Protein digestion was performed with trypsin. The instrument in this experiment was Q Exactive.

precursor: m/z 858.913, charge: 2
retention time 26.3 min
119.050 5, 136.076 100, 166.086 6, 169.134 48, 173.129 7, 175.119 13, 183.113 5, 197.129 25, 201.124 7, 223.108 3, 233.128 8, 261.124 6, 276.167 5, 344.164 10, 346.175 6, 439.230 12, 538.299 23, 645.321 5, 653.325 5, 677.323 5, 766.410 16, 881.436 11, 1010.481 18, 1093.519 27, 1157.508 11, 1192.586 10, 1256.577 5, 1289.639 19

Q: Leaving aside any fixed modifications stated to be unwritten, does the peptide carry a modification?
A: Yes, the peptide is modified: oxidation on M6.

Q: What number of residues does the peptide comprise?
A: The peptide is 14 residues long.

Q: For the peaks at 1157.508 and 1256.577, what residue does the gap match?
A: Subtraction gives 99.069, which matches the residue mass of valine (V) (99.068).

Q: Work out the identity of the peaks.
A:
* 175.119 = y1
* 276.167 = y2
* 439.230 = y3
* 538.299 = y4
* 653.325 = y5
* 766.410 = y6
* 881.436 = y7
* 1010.481 = y8
* 1157.508 = y9
* 1256.577 = y10
* 677.323 = y11 2+
* 201.124 = b2
* 1093.519 = y9-CH4SO
* 1192.586 = y10-CH4SO
* 1289.639 = y11-CH4SO
* 645.321 = y11-CH4SO 2+
* 183.113 = b2-H2O
* 346.175 = b3-H2O
* 173.129 = a2
* 169.134 = int(PV-CO)
* 197.129 = int(PV)
* 233.128 = int(YP-CO)
* 261.124 = int(YP)
* 344.164 = int(PVM[Oxidation])
* 136.076 = imm(Y)

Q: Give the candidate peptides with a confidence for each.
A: LSYPVM[Oxidation]EDLDVYTR
Conf.: 99%

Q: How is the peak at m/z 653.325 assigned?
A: Peak at m/z 653.325, assigned y5: the last 5 residues (DVYTR), charge 1+.